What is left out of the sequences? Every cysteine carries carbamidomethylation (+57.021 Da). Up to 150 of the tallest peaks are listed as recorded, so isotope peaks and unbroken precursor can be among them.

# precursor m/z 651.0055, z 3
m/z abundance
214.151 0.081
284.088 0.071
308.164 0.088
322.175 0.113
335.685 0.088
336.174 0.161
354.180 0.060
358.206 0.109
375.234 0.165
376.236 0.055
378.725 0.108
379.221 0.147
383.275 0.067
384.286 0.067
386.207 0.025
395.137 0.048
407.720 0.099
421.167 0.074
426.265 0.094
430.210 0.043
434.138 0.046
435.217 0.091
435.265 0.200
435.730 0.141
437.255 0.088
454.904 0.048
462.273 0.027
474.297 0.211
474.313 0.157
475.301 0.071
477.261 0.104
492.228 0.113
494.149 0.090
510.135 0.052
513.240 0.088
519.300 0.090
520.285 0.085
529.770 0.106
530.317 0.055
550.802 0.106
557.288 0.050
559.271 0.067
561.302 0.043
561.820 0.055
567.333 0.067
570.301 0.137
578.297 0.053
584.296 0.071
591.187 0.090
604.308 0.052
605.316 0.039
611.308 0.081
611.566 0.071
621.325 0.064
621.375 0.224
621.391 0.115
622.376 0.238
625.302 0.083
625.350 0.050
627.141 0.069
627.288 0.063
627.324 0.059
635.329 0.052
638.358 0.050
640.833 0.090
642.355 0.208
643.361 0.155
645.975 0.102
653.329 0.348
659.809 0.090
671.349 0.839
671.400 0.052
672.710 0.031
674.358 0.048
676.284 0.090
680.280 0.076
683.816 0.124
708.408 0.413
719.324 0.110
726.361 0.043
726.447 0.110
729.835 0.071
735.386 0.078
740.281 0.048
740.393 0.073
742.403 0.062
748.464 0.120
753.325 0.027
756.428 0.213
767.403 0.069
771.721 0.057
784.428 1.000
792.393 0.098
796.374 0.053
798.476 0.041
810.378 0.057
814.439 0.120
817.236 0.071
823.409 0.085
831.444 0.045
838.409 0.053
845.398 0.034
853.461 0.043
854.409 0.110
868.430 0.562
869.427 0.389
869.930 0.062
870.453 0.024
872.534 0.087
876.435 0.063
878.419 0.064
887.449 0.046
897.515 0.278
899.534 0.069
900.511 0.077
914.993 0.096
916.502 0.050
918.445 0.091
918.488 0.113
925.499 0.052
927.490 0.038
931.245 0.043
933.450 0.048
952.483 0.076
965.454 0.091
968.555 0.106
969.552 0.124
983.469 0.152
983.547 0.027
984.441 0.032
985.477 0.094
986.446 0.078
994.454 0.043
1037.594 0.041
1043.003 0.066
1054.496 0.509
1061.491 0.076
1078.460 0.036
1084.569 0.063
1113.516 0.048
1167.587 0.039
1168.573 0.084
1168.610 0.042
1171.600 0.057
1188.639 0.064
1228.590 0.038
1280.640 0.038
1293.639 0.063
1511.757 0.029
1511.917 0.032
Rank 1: LREGNTLLADCSFVSLR
ID confidence: 99%
Other candidates: none in contention
Modifications: only the fixed ones
Chemical formula: C83H139N25O27S
Precursor error: -2.4 ppm
Intensity explained: 42%
Backbone bonds with an ion: 10 of 16
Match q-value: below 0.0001
Protein's organism: Caulobacter vibrioides
Order not shown by the fragments: L1-N5, S15-R17
Matched peaks: 336.174 -> b6++; 358.206 -> y3-NH3; 375.234 -> y3; 376.236 -> y3 isotope; 395.137 -> internal CSF; 474.297 -> y4; 475.301 -> y4 isotope; 492.228 -> y8++; 570.301 -> b5; 584.296 -> y10++; 621.375 -> y5; 640.833 -> y11++; 653.329 -> b6-H2O; 671.349 -> b6; 708.408 -> y6; 767.403 -> b7-NH3; 784.428 -> b7; 823.409 -> b15-H2O++; 868.430 -> y7; 869.427 -> y7 isotope; 897.515 -> b8; 965.454 -> y8-H2O; 968.555 -> b9; 969.552 -> b9 isotope; 983.469 -> y8; 1054.496 -> y9; 1167.587 -> y10; 1280.640 -> y11

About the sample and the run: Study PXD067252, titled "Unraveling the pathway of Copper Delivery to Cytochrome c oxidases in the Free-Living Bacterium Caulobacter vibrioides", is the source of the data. Sample origin: Caulobacter vibrioides NA1000. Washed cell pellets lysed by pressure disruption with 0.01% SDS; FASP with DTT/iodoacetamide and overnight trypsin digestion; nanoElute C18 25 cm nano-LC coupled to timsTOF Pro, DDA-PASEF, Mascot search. Sample details: strain: NA1000; material: whole cells. The proteins had been digested by trypsin. MS/MS acquired on timsTOF Pro.